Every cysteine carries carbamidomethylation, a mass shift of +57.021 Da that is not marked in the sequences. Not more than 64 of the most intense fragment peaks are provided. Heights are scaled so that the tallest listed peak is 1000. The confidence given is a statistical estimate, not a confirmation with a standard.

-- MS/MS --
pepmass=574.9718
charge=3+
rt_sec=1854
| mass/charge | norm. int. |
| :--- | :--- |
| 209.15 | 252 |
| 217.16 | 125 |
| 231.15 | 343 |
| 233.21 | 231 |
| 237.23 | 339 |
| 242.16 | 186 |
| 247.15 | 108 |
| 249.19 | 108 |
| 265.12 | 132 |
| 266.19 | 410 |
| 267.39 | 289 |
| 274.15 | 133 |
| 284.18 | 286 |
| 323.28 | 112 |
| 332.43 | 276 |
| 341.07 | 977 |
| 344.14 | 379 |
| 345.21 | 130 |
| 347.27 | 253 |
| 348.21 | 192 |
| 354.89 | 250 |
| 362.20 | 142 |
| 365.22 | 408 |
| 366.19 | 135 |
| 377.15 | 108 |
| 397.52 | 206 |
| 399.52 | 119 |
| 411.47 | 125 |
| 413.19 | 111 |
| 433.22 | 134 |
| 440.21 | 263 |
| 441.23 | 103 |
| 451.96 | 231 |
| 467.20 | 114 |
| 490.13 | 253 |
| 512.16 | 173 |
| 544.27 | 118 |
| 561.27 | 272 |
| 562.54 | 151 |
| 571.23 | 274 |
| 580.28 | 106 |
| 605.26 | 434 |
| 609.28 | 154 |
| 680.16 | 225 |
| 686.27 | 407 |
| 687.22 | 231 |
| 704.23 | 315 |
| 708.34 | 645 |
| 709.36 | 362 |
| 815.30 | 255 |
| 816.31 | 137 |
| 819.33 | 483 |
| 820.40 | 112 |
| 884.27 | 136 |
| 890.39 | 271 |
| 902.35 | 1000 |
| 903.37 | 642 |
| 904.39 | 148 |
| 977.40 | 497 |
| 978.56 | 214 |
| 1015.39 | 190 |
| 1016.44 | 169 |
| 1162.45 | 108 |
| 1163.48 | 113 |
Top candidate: KHVPVFISEDMVGHK
Match confidence: very strong, 99%
Also possible: none
Theoretical neutral mass: 1721.8923 Da | Mass error: +0.7 ppm | Explained intensity: 50% | Bond coverage: 11 of 14 | Source protein: Small ribosomal subunit protein uS19 (rpsS, P21476) | Organism: Bacillus subtilis | Measured neutral mass: 1721.894 Da | Residues the ladder does not order: K1-H2, P4-V5, H14-K15
Fragment matches: y2+ at 284.18, y3+ at 341.07, y4+ at 440.21, y5+ at 571.23, y6+ at 686.27, y6++ at 344.14, y7+ at 815.30, y8+ at 902.35, y8++ at 451.96, y9+ at 1015.39, y10+ at 1162.45, b2+ at 266.19, b3+ at 365.22, b5+ at 561.27, b6+ at 708.34, b6++ at 354.89, b7++ at 411.47, b5-NH3+ at 544.27, b3+ isotope at 366.19, y4+ isotope at 441.23, y6+ isotope at 687.22, b6+ isotope at 709.36, y7+ isotope at 816.31, y8+ isotope at 903.37

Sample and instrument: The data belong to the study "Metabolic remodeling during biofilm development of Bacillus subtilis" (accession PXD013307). The sample was obtained from Bacillus subtilis subsp. subtilis NCIB 3610 = ATCC 6051 = DSM 10. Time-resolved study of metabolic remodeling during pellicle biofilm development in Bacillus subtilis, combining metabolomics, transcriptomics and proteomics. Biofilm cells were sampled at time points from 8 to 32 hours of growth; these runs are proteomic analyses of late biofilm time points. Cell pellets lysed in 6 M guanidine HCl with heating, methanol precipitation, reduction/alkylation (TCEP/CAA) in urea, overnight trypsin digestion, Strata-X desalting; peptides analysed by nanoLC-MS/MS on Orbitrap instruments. Recorded for this sample: strain: NCIB 3610; material: pellicle biofilm cells; time: 32 h. For digestion, trypsin was used. Fragmented using HCD. Expect fragment mass errors of up to 0.5 m/z.